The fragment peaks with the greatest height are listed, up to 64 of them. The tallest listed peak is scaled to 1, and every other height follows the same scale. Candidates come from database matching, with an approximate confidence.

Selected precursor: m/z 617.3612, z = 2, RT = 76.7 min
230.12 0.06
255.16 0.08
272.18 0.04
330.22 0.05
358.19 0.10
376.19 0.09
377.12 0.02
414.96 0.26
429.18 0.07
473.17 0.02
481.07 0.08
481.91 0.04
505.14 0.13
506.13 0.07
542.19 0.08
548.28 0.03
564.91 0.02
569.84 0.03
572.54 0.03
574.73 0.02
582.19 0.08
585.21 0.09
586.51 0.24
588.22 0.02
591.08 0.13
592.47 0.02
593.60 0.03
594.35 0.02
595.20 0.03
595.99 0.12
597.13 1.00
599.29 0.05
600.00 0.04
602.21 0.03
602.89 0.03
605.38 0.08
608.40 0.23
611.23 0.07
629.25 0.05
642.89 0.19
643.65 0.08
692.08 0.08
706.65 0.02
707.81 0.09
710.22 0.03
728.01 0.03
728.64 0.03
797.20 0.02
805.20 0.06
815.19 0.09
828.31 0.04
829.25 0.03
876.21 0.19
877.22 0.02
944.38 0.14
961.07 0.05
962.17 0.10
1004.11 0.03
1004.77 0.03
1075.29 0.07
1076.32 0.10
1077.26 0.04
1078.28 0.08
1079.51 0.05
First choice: [+229.1629]-QAISVSFPR - almost certain
Calculated monoisotopic mass: 1232.7080 Da
Bond coverage: 6 of 8
Protein match: Proton-associated sugar transporter A (Slc45a1, Q8BIV7)
Organism: Mus musculus
Residues the ladder does not order: V5-S6, P8-R9
Matched peaks:
358.19  b1
429.18  b2
542.19  b3
608.40  parent-H2O²⁺
611.23  b4-H2O
629.25  b4
692.08  y6
710.22  b5-H2O
797.20  b6-H2O
805.20  y7
815.19  b6
876.21  y8
877.22  y8 13C
944.38  b7-H2O
962.17  b7

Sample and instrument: Species sampled: Mus musculus. Protease for the digest: trypsin. Fragmentation technique: CID. The fragment scans are low resolution (about ±0.5 m/z).